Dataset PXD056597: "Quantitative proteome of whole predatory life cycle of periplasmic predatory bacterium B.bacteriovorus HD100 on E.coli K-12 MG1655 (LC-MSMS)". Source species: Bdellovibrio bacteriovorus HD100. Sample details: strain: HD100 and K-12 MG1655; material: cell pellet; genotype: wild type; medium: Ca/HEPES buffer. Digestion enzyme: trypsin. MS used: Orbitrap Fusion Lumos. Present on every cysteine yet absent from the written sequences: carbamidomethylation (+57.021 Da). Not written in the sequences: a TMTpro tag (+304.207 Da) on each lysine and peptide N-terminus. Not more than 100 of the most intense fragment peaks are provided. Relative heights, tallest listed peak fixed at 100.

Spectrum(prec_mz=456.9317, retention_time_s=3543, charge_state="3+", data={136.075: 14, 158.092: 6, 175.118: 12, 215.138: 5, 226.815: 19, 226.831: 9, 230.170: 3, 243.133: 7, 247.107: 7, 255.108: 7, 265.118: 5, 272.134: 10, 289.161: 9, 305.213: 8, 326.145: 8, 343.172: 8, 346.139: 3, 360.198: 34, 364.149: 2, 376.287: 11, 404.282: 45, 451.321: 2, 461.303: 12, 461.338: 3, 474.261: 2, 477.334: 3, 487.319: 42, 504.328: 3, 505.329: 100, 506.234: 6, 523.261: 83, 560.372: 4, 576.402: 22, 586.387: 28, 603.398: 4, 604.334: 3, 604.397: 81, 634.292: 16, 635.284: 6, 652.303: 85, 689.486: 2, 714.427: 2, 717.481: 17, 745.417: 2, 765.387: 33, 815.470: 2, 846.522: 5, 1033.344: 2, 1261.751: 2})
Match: VTVIEYANR
Reliability: 0.99
Mods: only the fixed ones | Precursor error: -0.1 ppm | Bonds covered: 8 of 8 | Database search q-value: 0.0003 | Source protein: Dihydrolipoyl dehydrogenase (lpdA, Q6MJP0) | Precursor neutral mass: 1367.773 Da
Explained peaks: immonium Y = 136.075, y1-NH3+ = 158.092, y1+ = 175.118, int(IE-CO) = 215.138, int(IE) = 243.133, y2-NH3+ = 272.134, y2+ = 289.161, intact tag = 305.213, y3-NH3+ = 343.172, int(EYA-H2O) = 346.139, y3+ = 360.198, int(EYA) = 364.149, a1+ = 376.287, b1+ = 404.282, a2+ = 477.334, b2-H2O+ = 487.319, b2+ = 505.329, y4-NH3+ = 506.234, y4+ = 523.261, a3+ = 576.402, b3-H2O+ = 586.387, b3+ = 604.397, y5-H2O+ = 634.292, y5+ = 652.303, a4+ = 689.486, b4+ = 717.481, y6+ = 765.387, b5+ = 846.522